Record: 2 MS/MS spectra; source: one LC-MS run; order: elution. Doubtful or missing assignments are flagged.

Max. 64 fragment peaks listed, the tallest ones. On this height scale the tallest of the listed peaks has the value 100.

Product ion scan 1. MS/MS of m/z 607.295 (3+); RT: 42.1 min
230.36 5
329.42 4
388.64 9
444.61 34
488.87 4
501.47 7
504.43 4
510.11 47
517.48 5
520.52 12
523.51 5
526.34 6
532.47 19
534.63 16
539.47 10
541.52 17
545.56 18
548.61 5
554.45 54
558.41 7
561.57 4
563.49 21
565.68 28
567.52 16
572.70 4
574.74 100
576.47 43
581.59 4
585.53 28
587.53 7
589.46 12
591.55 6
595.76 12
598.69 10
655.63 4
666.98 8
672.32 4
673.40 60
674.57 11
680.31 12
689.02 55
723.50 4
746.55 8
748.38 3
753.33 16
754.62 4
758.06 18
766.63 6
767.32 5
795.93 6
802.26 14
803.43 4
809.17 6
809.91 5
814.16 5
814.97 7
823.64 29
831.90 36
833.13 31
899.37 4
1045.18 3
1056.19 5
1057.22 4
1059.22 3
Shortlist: unassigned
Observed mass: 1818.863 Da

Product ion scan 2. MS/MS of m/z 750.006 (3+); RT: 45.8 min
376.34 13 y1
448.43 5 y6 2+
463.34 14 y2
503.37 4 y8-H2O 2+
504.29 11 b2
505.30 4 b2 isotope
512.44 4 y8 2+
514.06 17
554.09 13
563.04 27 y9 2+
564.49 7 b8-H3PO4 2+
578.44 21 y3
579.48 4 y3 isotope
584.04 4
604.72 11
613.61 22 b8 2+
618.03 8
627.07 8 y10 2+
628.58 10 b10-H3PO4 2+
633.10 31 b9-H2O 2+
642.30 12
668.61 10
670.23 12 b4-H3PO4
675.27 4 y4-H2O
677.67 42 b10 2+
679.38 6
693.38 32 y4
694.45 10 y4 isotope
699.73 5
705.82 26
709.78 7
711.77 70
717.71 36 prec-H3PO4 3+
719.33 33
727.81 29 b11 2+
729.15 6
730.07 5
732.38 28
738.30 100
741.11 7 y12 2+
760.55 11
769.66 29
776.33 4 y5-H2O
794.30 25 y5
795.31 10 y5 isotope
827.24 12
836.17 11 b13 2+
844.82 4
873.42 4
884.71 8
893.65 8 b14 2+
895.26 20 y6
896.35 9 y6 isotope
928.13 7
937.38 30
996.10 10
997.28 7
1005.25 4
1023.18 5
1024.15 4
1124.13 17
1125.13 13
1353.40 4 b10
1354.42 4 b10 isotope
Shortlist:
1. (tmt)-NC(cam)PS(ph)PMQTGATTDDSK(tmt), probability 0.95
Modifications: a TMT 6/10/11-plex tag on the N-terminus, carbamidomethylation on C2, phosphorylation on S4 and a TMT 6/10/11-plex tag on K16
Bonds covered: 11 of 15
Source protein: ELAV-like protein 4 (ELAVL4, P26378)
Position in protein: 35-50
Taxon: Homo sapiens
Observed mass: 2246.996 Da

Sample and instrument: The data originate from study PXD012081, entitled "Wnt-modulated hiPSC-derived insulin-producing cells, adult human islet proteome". The sample was sourced from Homo sapiens. Recorded for this sample: run type: fraction series; material: hiPSC-derived pancreatic endocrine cells and adult pancreatic islets (mixed in TMT pool); extract: basic pH reversed-phase peptide fraction. The digesting enzyme was trypsin. Fragmentation: CID; instrument: Orbitrap Fusion. Fragment masses are of low resolution, good to about 0.5 m/z.